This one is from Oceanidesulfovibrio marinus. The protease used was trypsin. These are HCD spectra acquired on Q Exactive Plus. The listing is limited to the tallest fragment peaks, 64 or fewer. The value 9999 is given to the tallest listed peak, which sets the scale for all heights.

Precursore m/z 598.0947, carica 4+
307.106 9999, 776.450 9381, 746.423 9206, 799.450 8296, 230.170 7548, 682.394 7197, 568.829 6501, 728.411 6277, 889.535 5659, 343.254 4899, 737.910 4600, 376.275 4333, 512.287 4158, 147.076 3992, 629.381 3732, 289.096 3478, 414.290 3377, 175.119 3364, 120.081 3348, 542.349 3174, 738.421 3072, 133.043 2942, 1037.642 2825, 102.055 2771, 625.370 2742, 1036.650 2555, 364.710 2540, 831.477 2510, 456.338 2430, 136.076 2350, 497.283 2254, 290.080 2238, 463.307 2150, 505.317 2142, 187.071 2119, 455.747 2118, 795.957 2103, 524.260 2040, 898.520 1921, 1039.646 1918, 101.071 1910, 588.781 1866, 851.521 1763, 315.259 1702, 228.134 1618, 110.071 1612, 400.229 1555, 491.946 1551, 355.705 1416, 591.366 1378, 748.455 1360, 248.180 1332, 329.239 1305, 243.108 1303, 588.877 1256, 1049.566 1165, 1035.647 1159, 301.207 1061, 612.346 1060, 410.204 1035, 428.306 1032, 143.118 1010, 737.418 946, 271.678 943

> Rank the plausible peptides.
(tmt)-LAQGEAVQNLLIAEGRPPQR
Probability: 0.99
Could also be: none

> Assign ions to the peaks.
* 175.119 = y1
* 400.229 = y3
* 497.283 = y4
* 355.705 = y6 2+
* 455.747 = y8 2+
* 512.287 = y9 2+
* 568.829 = y10 2+
* 625.370 = y11 2+
* 682.394 = y12 2+
* 746.423 = y13 2+
* 795.957 = y14 2+
* 831.477 = y15 2+
* 343.254 = b1
* 414.290 = b2
* 542.349 = b3
* 728.411 = b5
* 799.450 = b6
* 898.520 = b7
* 737.418 = y13-H2O 2+
* 737.910 = y13-NH3 2+
* 315.259 = a1
* 187.071 = int. GE
* 228.134 = int. VQ
* 243.108 = int. QN
* 101.071 = imm. Q
* 102.055 = imm. E
* 230.170 = whole tag

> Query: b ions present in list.
b1, b2, b3, b5, b6 and b7.

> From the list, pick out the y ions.
y1, y3, y4, y6, y8, y9, y10, y11, y12, y13, y14 and y15.

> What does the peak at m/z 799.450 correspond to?
The ion b6 gives the peak at m/z 799.450; it corresponds to the first 6 residues (LAQGEA), charge 1+.

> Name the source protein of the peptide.
DUF342 domain-containing protein (E8L03_05490, A0ABX6NFN3), residues 106 to 125 (not unique: other genes encoding it, 1).